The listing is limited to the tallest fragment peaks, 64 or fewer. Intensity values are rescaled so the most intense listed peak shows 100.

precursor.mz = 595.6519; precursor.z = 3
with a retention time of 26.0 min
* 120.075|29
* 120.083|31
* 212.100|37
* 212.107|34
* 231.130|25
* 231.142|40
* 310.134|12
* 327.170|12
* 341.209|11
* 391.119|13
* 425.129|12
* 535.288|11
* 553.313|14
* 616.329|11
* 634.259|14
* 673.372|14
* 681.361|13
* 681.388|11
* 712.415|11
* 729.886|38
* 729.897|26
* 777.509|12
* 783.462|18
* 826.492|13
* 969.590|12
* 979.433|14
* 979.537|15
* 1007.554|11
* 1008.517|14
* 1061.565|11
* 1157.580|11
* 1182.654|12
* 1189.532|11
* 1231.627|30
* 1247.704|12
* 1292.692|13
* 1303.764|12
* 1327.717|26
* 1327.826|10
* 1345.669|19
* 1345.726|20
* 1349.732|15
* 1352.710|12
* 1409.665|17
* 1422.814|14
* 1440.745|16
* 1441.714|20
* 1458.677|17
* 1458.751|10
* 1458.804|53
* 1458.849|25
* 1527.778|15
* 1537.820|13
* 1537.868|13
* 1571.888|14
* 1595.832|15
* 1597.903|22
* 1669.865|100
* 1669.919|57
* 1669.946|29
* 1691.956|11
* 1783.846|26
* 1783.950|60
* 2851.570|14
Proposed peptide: VAFVKHSTVFDNLPNP (0.90)
PTMs: none; Formula: C83H125N21O23; Theoretical neutral mass: 1783.9257 Da; Matched intensity: 27%; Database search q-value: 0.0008; From protein: Serotransferrin (TF, Q29443); Location: 225-240; Order not fixed by the main ion series: V1-D11, P14-N15
Ions assigned: 120.083: imm. F, 212.100: y2-H2O, 310.134: y3-NH3, 327.170: y3, 616.329: b11++, 729.886: b13++, 1231.627: b11, 1345.669: b12, 1440.745: b13-H2O, 1441.714: b13-NH3, 1458.751: b13, 1537.820: b14-H2O, 1669.865: b15

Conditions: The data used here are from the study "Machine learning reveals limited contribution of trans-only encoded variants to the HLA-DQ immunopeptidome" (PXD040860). Sample origin: Homo sapiens. Conditions of this sample: run type: fraction series; strain: IHW09043; material: HLA-homozygous B lymphoblastoid cells; medium: RPMI with 15% fetal bovine serum and sodium pyruvate; extract: HLA-DQ-bound peptides (SPVL3 antibody affinity eluate); fraction: RP-HPLC fraction 22. No protease step here; the peptides were measured undigested. Instrument used: TripleTOF 5600.